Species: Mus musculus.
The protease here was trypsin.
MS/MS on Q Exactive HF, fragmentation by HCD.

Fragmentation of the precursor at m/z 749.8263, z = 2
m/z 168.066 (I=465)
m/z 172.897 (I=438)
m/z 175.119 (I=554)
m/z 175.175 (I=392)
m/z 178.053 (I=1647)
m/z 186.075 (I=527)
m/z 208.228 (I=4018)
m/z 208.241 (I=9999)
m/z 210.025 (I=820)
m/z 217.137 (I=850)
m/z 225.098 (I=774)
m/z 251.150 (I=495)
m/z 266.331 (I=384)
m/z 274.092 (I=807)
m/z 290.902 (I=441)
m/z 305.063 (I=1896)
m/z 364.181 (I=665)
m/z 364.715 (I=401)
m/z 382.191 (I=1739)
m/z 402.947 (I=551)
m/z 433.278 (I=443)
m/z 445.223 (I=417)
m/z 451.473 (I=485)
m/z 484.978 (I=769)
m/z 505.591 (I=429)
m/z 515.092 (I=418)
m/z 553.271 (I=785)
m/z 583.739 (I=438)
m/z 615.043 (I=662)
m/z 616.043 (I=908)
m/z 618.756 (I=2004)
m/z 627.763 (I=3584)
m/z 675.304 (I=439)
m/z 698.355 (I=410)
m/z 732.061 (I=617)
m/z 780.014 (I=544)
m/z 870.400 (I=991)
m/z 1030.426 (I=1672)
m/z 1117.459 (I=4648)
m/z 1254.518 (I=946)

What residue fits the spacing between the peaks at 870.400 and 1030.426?
Gap 160.026: cysteine (C) with carbamidomethylation, residue mass 160.031.

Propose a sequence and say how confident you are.
  MLHSC[Carbamidomethyl]TSEGSAYR: 0.99

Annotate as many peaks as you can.
y1 = 175.119; a2 = 217.137; b3-H2O = 364.181; b3 = 382.191; y5 = 553.271; y11-H2O++ = 618.756; y11++ = 627.763; y12-H2O++ = 675.304; y8 = 870.400; y9 = 1030.426; y10 = 1117.459; y11 = 1254.518